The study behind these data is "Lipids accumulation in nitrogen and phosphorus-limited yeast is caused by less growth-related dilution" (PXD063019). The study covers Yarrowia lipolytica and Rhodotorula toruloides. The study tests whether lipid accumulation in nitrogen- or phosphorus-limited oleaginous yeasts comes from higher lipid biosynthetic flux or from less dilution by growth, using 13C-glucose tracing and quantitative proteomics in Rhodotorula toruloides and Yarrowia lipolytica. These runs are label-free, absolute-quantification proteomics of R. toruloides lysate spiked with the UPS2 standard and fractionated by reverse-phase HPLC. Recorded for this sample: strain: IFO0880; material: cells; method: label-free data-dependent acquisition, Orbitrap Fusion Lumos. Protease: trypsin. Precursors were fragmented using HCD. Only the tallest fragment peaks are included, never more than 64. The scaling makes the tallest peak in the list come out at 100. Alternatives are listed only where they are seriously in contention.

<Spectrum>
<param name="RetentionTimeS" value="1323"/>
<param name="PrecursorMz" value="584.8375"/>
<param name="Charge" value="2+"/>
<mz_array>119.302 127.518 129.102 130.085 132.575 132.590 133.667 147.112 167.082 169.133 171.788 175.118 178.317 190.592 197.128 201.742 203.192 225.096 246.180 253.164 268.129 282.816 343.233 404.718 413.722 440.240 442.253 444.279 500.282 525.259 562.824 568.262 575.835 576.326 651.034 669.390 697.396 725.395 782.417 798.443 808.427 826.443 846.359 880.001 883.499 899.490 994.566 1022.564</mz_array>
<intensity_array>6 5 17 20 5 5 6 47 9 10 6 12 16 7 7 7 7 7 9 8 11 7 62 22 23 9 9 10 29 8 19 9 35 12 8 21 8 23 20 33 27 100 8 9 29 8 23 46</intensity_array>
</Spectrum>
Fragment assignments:
| m/z | ion |
|---|---|
| 129.10 | y1-H2O |
| 130.09 | y1-NH3 |
| 147.11 | y1 |
| 169.13 | internal PV-CO |
| 197.13 | internal PV |
| 246.18 | y2 |
| 253.16 | b2-NH3 |
| 343.23 | y3 |
| 404.72 | b7-H2O²⁺ |
| 413.72 | b7²⁺ |
| 444.28 | y4 |
| 500.28 | b4 |
| 575.84 | prec-H2O²⁺ |
| 576.33 | prec-NH3²⁺ |
| 669.39 | y6 |
| 697.40 | a6 |
| 725.40 | b6 |
| 798.44 | y7 |
| 808.43 | b7-H2O |
| 826.44 | b7 |
| 899.49 | y8 |
| 994.57 | a9 |
| 1022.56 | b9 |
Best hit: LRTEPQTPVK (prob. 99%)
Modified residues: none; Elemental formula: C51H89N15O16; Monoisotopic mass: 1167.6612 Da; Mass error: -0.6 ppm; Intensity explained: 71%; Bonds covered: 7 of 9; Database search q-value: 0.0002; Measured neutral mass: 1167.660 Da; Residues whose order the peaks leave open: L1-R2, P5-Q6